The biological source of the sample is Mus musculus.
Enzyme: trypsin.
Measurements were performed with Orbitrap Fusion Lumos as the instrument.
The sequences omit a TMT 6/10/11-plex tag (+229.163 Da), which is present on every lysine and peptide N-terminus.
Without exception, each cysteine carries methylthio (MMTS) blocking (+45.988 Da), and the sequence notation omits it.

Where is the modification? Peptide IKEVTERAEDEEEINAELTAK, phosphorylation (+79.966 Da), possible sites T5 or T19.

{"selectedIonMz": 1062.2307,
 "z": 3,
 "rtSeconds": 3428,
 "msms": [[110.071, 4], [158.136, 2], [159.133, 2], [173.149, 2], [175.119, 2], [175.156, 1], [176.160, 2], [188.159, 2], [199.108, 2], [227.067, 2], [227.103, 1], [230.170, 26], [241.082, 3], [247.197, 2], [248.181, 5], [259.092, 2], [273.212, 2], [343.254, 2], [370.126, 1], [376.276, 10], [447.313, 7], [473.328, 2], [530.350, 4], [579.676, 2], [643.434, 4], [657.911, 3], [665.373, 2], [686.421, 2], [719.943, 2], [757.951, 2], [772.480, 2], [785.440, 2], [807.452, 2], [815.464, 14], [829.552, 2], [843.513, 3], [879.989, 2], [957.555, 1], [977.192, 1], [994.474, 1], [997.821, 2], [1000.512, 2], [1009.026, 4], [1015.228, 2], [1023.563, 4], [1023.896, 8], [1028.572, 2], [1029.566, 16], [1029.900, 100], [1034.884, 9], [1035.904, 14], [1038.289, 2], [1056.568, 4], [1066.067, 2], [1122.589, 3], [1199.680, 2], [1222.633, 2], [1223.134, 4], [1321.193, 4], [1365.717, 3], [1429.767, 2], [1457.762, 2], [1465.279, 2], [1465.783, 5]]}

T19, not T5, is consistent with b10++ at 815.464, b13++ at 1009.026 and b15++ at 1122.589. The site of modification is T19; the peptide is IKEVTERAEDEEEINAELT(ph)AK.

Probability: 99%
Peak identities:
230.170	tag ion
343.254	b1+
376.276	y1+
447.313	y2+
530.350	y3-H3PO4+
643.434	y4-H3PO4+
657.911	b7++
757.951	b9++
772.480	y5-H3PO4+
815.464	b10++
829.552	b3+
843.513	y6-H3PO4+
879.989	b11++
957.555	y7-H3PO4+
1000.512	b13-NH3++
1009.026	b13++
1029.566	prec-H3PO4+++
1122.589	b15++
1199.680	y9-H3PO4+
1222.633	b17++
1223.134	b17++ isotope
1457.762	y11-H3PO4+